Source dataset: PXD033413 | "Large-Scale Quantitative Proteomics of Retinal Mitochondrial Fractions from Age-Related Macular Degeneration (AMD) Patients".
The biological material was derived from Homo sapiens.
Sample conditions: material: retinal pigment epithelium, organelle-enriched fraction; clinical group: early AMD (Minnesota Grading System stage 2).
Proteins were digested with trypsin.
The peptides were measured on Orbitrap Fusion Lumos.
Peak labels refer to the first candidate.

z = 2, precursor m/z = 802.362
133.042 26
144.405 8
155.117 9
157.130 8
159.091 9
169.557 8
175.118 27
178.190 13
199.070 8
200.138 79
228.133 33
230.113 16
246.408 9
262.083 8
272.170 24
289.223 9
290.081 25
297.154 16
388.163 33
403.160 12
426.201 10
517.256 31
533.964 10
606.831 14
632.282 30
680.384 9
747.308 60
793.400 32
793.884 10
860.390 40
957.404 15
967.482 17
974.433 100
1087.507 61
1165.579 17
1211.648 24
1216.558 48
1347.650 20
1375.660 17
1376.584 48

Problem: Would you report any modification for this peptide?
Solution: Yes, as follows: carbamidomethylation on C3 and deamidation on N8.

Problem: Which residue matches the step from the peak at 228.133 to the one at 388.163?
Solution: The residue matching the gap of 160.030 is cysteine (C) with carbamidomethylation, residue mass 160.031.

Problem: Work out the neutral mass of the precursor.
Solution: The m/z less the proton mass (1.00728), all multiplied by 2, is 1602.709 Da.

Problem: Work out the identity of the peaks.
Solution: y1 +R (175.118), y2 +P (272.170), y4 +NM (517.256), y5 +D (632.282), y6 +N(+0.98) (747.308), y7 +I (860.390), y8 +N (974.433), y9 +I (1087.507), y10 +E (1216.558), y11 +C(+57.02) (1376.584), b2 +NL (228.133), b3 +C(+57.02) (388.163), y8-NH3 (957.404), a2 (200.138), int C(+57.02)E-CO (262.083), int C(+57.02)E (290.081), int LC(+57.02)E (403.160), imm(C(cam)) (133.042)

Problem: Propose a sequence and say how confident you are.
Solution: NLC(+57.02)EININ(+0.98)DNMPR
Match confidence: confident

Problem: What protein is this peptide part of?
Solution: WD repeat-containing protein 91 (WDR91, A4D1P6), residues 485 to 497.

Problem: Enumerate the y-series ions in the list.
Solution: y1, y2, y4, y5, y6, y7, y8, y9, y10 and y11.